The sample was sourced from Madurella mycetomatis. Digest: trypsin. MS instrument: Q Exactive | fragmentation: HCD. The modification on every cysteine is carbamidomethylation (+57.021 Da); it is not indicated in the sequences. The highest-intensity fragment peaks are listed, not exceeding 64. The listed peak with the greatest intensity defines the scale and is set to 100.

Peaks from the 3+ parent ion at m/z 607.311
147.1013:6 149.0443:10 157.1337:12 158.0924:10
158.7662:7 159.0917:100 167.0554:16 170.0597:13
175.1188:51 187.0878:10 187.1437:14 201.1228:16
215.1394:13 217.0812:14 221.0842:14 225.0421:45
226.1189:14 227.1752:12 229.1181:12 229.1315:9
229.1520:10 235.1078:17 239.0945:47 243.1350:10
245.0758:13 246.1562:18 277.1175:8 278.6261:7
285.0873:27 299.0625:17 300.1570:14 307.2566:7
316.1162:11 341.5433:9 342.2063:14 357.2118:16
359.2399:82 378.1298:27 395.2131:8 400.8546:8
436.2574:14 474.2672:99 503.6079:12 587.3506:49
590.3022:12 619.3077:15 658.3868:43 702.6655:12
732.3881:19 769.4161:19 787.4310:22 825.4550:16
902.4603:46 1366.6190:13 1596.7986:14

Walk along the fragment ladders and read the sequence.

From precursor m/z 607.311 and charge 3+, the neutral mass comes to 1818.911 Da.

The y series goes from the C-terminus, and its starting value is water plus a proton (19.018):
y1 175.1188: +156.1010 = R
y2 246.1562: +71.0374 = A
y3 359.2399: +113.0837 = L/I
y4 474.2672: +115.0273 = D
y5 587.3506: +113.0834 = L/I
y6 658.3868: +71.0362 = A
y7 787.4310: +129.0442 = E
y8 902.4603: +115.0293 = D
From the last y ion to the intact peptide (MH+): 917.46 = a gap, left open

With a proton (1.007) as the starting point, the b ladder from the N-terminus reads:
b? 357.2118: +356.2045 = a gap, left open
b? 619.3077: +262.0959 = a gap consistent with D + F, or M + M
b? 732.3881: +113.0804 = L/I

Between the cleavages of b 732.3881 and y 902.4603, by the precursor mass: 186.08 = W

These steps get as far as [356.2045 Da][262.0959 Da]LWDEALDLAR, leaving the gaps open. L = Leu or Ile.

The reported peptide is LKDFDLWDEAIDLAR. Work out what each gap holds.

Gap 356.2045 -> LKD (356.206)
Gap 262.0959 -> FD (262.095)
Its calculated mass is 1818.915 Da, and the precursor gives 1818.911.

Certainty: secure
Interpreted peaks: y1-NH3 at 158.0924, imm(W) at 159.0917, y1 at 175.1188, internal DL-CO at 201.1228, internal DE-CO at 217.0812, internal DL at 229.1181, y2-NH3 at 229.1315, internal DE at 245.0758, y2 at 246.1562, internal AID at 300.1570, internal DEA at 316.1162, b3 at 357.2118, y3 at 359.2399, internal DFD at 378.1298, y4 at 474.2672, y5 at 587.3506, b5 at 619.3077, y6 at 658.3868, b6 at 732.3881, y7-H2O at 769.4161, y7 at 787.4310, y8 at 902.4603